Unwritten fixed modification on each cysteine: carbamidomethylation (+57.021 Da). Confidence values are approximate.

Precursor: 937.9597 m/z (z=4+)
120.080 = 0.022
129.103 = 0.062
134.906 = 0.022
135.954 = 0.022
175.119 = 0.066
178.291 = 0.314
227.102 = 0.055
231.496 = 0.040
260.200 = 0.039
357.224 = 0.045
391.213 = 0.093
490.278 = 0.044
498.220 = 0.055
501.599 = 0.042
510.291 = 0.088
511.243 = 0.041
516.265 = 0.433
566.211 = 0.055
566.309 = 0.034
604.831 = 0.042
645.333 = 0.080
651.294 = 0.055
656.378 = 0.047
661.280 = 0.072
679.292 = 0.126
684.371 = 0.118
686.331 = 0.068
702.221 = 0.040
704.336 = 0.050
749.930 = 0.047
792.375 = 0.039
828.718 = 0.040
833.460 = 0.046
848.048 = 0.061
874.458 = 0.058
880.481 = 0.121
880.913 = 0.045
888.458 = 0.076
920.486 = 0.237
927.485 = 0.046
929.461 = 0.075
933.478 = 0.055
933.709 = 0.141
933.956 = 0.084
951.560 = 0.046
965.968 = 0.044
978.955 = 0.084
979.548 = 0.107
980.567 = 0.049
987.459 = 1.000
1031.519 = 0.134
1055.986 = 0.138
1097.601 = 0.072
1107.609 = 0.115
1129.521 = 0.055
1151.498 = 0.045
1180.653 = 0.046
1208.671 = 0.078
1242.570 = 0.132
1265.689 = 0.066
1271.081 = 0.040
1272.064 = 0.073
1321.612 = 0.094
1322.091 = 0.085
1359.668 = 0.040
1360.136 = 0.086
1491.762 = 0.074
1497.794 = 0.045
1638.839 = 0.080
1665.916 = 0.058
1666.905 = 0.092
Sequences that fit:
1. SIRTPEPVVQTGPEFHPSTSTEQPDTREPSSQAR [90%]
Calculated monoisotopic mass: 3747.8089 Da; Cleavages seen: 15 of 33; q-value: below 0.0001; From protein: Mediator of DNA damage checkpoint protein 1 (Mdc1, Q5PSV9); Organism: Mus musculus
Ions assigned: 175.119 y1+; 645.333 y6+; 1031.519 y9+; 516.265 y9++; 686.331 y12++; 987.459 y18++; 1055.986 y19++; 704.336 y19+++; 1129.521 y20++; 1242.570 y22++; 828.718 y22+++; 1271.081 y23++; 1321.612 y24++; 357.224 b3+; 684.371 b6+; 391.213 b7++; 880.481 b8+; 979.548 b9+; 490.278 b9++; 1107.609 b10+; 1208.671 b11+; 604.831 b11++; 1265.689 b12+; 1491.762 b14+; 1638.839 b15+; 888.458 b16++; 1359.668 b25++; 792.375 y14-H2O++; 978.955 y18-NH3++; 951.560 a9+; 933.709 prec-NH3++++; 227.102 int PE; 120.080 immonium F; 933.956 prec-NH3++++ M+1

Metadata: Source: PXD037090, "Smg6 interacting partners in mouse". The material is from Mus musculus. Sample details: material: chromatoid body from testis; genotype: control (Smg6 floxed, Ngn3-Cre negative); extract: DDX4 immunoprecipitation (chromatoid body isolation). Protein cleavage by trypsin. Instrument: LTQ Orbitrap Elite; fragmentation: HCD.